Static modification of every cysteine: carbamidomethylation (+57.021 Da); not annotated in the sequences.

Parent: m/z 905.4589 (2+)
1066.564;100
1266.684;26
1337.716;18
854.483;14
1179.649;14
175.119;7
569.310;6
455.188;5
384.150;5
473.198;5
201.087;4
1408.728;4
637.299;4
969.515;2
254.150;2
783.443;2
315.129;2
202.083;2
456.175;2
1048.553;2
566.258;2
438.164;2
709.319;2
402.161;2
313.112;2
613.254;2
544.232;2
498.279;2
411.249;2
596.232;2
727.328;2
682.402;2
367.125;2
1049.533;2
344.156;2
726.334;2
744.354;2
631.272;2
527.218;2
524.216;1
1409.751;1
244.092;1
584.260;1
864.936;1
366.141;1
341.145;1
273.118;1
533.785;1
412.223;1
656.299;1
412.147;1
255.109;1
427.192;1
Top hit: AENSAASLPDATIASVHR (99%)
Modifications: none
Formula: C75H124N24O28
Calculated monoisotopic mass: 1808.9017 Da
Intensity explained: 87%
Cleavages seen: 15 of 17
Residues the ladder does not order: A1-E2, V16-H17
Interpreted peaks: 1066.564 [y10], 1266.684 [y12], 1337.716 [y13], 854.483 [y8], 1179.649 [y11], 175.119 [y1], 569.310 [y5], 455.188 [b5-18], 384.150 [b4-18], 473.198 [b5], 201.087 [b2], 969.515 [y9], 783.443 [y7], 315.129 [b3], 202.083 [internal-NS], 456.175 [b5-17], 1048.553 [y10-18], 402.161 [b4], 613.254 [b7-18], 544.232 [b6], 498.279 [y4], 411.249 [y3], 727.328 [b8-17], 682.402 [y6], 1049.533 [y10-17], 344.156 [internal-NSAA], 726.334 [b8-18], 744.354 [b8], 631.272 [b7], 244.092 [internal-EN], 273.118 [internal-NSA], 533.785 [y10^2+], 255.109 [internal-NSA-18]

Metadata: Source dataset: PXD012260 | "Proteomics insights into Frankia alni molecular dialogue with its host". Taxonomy: Frankia alni ACN14a. Experimental condition: strain: ACN14a. Digestion of the proteins employed trypsin. What were the spectra measured on? Q Exactive.